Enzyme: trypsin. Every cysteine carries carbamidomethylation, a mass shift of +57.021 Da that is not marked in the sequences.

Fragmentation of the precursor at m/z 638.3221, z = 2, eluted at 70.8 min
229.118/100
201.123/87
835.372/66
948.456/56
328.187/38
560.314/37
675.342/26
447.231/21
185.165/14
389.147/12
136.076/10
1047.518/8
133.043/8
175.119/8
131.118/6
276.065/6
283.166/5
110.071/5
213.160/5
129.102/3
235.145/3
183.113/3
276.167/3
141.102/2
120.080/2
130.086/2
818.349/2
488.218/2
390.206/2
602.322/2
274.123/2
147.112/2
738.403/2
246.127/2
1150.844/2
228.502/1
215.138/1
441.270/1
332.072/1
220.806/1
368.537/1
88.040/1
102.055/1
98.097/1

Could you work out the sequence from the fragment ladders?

Given a precursor m/z of 638.3221 and a charge of 2+, the neutral mass equals 1274.630 Da.

Reading from the C-terminal end, the y series starts at water plus a proton (19.018):
y1 175.119: +156.101 = R
y2 276.167: +101.048 = T
y3 390.206: +114.039 = N
y4 447.231: +57.025 = G
y5 560.314: +113.083 = L/I
y6 675.342: +115.028 = D
y7 835.372: +160.030 = C(+57.02)
y8 948.456: +113.084 = L/I
y9 1047.518: +99.062 = V
From the final y ion to the full peptide (MH+): 228.12 = maybe D + L/I, or E + V; order not shown

b ions: N-terminus first, starting mass one proton (1.007):
b2 229.118: +228.111 = maybe D + L/I, or E + V, or M + P; order not shown
b3 328.187: +99.069 = V
b4 441.270: +113.083 = L/I

Combined: [gap 228.111]VLCDLGNTR. These steps give only the mass of each gap. Read L as L or I.

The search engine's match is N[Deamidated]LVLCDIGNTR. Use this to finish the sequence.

N[Deamidated]L weighs 228.111, for the gap of 228.111.
Its calculated mass is 1274.629 Da, and the precursor gives 1274.630.

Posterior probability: 0.98
Explained peaks:
ion	m/z
a1	88.040
C(cam) immonium	133.043
y1	175.119
int. LV-CO	185.165
a2	201.123
int. LV	213.160
b2	229.118
int. LC-CO	246.127
int. LC	274.123
int. CD	276.065
y2	276.167
b3	328.187
int. LCD	389.147
y3	390.206
b4	441.270
y4	447.231
int. VLCD	488.218
y5	560.314
y6	675.342
y7-NH3	818.349
y7	835.372
y8	948.456
y9	1047.518